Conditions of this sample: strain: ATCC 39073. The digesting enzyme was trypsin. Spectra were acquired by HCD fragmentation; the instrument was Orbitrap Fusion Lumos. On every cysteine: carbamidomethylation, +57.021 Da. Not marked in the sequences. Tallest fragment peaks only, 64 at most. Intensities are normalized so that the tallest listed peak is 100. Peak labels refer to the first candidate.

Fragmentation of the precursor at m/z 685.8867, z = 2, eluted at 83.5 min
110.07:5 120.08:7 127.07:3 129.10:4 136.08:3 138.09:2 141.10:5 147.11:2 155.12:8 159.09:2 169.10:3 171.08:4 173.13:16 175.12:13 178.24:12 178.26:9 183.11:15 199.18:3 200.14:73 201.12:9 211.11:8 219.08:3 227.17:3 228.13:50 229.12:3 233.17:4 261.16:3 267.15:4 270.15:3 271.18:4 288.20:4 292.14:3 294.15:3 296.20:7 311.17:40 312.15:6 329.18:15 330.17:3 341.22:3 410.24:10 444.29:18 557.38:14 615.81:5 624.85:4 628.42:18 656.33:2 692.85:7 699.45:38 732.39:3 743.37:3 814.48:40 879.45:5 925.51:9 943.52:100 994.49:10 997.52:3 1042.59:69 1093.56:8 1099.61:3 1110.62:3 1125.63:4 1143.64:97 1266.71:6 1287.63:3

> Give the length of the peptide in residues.
Length: 13 residues.

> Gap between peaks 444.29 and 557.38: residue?
The distance between the peaks is 113.09, which fits the residue mass of leucine or isoleucine (L/I), 113.08.

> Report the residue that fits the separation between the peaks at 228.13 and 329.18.
That is a gap of 101.05, so it matches threonine (T) (residue mass 101.05).

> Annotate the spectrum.
173.13,internal TV-CO
175.12,y1
183.11,internal TV-H2O
200.14,a2
201.12,internal TV
211.11,b2-NH3
228.13,b2
229.12,internal VE
271.18,y2-NH3
288.20,y2
311.17,b3-H2O
312.15,b3-NH3
329.18,b3
330.17,internal TVE
341.22,internal ALGV
410.24,b4-H2O
444.29,y4
557.38,y5
628.42,y6
699.45,y7
814.48,y8
925.51,y9-H2O
943.52,y9
1042.59,y10
1125.63,y11-H2O
1143.64,y11

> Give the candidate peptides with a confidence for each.
NLTVEDAALGVIR (99%)

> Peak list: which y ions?
y1, y2, y4, y5, y6, y7, y8, y9, y10 and y11.